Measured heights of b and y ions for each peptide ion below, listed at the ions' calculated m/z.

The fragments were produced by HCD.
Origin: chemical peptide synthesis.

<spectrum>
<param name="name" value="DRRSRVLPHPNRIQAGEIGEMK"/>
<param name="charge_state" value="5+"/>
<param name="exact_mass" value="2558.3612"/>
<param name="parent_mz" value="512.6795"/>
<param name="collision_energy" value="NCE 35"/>
<mz>147.1128 278.1533 295.1789 327.5298 336.1884 373.2161 407.1959 442.2647 464.2173 481.5855 490.7910 533.3097 559.3205 577.3014 616.3268 618.6821 661.6963 673.3483 718.3981 721.8746 761.4124 763.3655 834.4026</mz>
<rel>92 100 6 31 3 25 3 9 52 69 25 6 30 28 8 7 44 26 18 100 10 15 9</rel>
<ann>"y_1" "y_2" "b_7^3" "b_8^3" "b_5^2" "b_9^3" "y_3" "b_7^2" "y_4" "y_13^3" "b_8^2" "b_13^3" "b_9^2" "y_5" "y_11^2" "b_16^3" "b_17^3" "y_12^2" "b_19^3" "y_13^2" "b_20^3" "y_7" "y_8"</ann>
</spectrum>

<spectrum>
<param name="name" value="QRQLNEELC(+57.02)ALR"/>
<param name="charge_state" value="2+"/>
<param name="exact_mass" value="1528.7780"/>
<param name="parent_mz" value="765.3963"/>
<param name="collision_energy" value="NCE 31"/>
<mz>175.1190 285.1670 359.2401 506.2645 519.2708 586.2798 621.7984 632.3549 701.3670 761.3975 769.3951 890.4400 898.4377 1004.4830 1011.5218 1117.5670 1171.5525 1242.5896 1245.6256 1355.6736</mz>
<rel>100 34 10 6 24 20 20 64 28 52 26 32 51 54 30 27 10 31 70 50</rel>
<ann>"y_1" "b_2" "y_3" "b_8^2" "y_4" "b_9^2" "b_10^2" "y_5" "y_11^2" "y_6" "b_6" "y_7" "b_7" "y_8" "b_8" "y_9" "b_9" "b_10" "y_10" "b_11"</ann>
</spectrum>

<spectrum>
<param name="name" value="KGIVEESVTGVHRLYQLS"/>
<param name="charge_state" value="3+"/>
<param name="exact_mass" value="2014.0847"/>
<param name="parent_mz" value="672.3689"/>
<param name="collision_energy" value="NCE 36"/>
<mz>106.0499 110.0706 186.1237 219.1339 299.2078 347.1925 372.2003 390.2242 398.2762 458.7536 472.2584 527.3188 536.7985 587.3224 618.8328 656.3614 680.3726 696.8834 743.3934 744.8939 753.4254 779.4410 809.4152 834.9570 842.4618 858.9494 898.9863 916.4999 943.5095 944.0021 955.5283 1000.5309 1015.5684 1072.5898 1099.5994 1173.6375 1359.7379</mz>
<rel>52 52 27 64 48 7 5 2 55 20 16 34 5 9 9 41 9 59 93 18 41 36 7 100 41 9 93 66 11 9 30 23 11 45 11 34 7</rel>
<ann>"y_1" "Imm-H" "b_2" "y_2" "b_3" "y_3" "b_7^2" "y_6^2" "b_4" "y_7^2" "b_9^2" "b_5" "y_9^2" "y_10^2" "b_12^2" "b_6" "y_12^2" "b_13^2" "b_7" "y_13^2" "b_14^2" "y_6" "y_14^2" "b_15^2" "b_8" "y_15^2" "b_16^2" "y_7" "b_9" "y_17^2" "b_17^2" "b_10" "y_8" "y_9" "b_11" "y_10" "y_12"</ann>
</spectrum>

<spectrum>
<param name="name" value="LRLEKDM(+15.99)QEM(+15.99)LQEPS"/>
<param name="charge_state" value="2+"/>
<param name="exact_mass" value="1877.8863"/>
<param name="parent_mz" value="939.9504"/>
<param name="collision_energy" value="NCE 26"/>
<mz>106.0499 203.1026 270.1924 332.1452 383.2765 460.2038 512.3191 580.2924 640.4141 653.8101 710.3522 755.4410 774.3815 838.9028 887.4291 902.4764 1030.5350 1124.4598 1159.5776 1306.6130 1367.5818 1419.6970 1547.7556 1676.7982</mz>
<rel>4 30 3 5 1 3 6 1 5 4 8 7 26 100 7 2 3 2 3 4 1 5 4 6</rel>
<ann>"y_1" "y_2" "b_2" "y_3" "b_3" "y_4" "b_4" "b_9^2" "b_5" "b_10^2" "b_11^2" "b_6" "b_12^2" "b_13^2" "b_14^2" "b_7" "b_8" "y_9" "b_9" "b_10" "y_11" "b_11" "b_12" "b_13"</ann>
</spectrum>

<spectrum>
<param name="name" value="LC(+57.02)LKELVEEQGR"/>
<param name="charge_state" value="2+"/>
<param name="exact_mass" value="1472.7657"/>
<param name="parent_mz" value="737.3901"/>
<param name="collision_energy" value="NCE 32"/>
<mz>175.1190 232.1404 274.1220 360.1990 387.2061 489.2416 515.3010 544.2908 600.8328 618.2842 644.3436 680.8481 717.3526 757.4277 830.4366 856.4961 959.4792 1087.5742 1200.6583 1360.6890</mz>
<rel>5 6 87 16 17 19 4 20 14 37 21 32 48 9 65 4 100 55 37 2</rel>
<ann>"y_1" "y_2" "b_2" "y_3" "b_3" "y_4" "b_4" "y_9^2" "y_10^2" "y_5" "b_5" "y_11^2" "y_6" "b_6" "y_7" "b_7" "y_8" "y_9" "y_10" "y_11"</ann>
</spectrum>

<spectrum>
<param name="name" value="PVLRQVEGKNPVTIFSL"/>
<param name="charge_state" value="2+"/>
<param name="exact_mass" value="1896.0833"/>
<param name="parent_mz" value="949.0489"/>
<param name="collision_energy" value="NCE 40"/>
<mz>132.1019 197.1284 310.2125 366.2024 466.3136 504.3035 561.3250 580.3341 594.3722 609.8513 659.3855 693.4406 709.9094 822.4832 879.5047 1007.5997 1121.6426 1204.6572 1218.6953 1317.7638</mz>
<rel>6 100 10 7 36 22 61 5 21 28 8 35 5 99 49 78 82 7 7 12</rel>
<ann>"y_1" "b_2" "b_3" "y_3" "b_4" "b_9^2" "b_10^2" "y_5" "b_5" "b_11^2" "b_12^2" "b_6" "b_13^2" "b_7" "b_8" "b_9" "b_10" "y_11" "b_11" "b_12"</ann>
</spectrum>

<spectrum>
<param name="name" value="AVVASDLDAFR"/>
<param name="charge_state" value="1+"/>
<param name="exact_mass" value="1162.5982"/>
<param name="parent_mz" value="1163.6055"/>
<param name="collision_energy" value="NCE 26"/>
<mz>175.1190 270.1812 322.1874 341.2183 393.2245 508.2514 543.2773 621.3355 656.3614 736.3624 771.3883 823.3945 842.4254 894.4316 989.4938</mz>
<rel>22 2 5 2 100 7 4 86 3 2 7 3 8 3 4</rel>
<ann>"y_1" "b_3" "y_2" "b_4" "y_3" "y_4" "b_6" "y_5" "b_7" "y_6" "b_8" "y_7" "b_9" "y_8" "b_10"</ann>
</spectrum>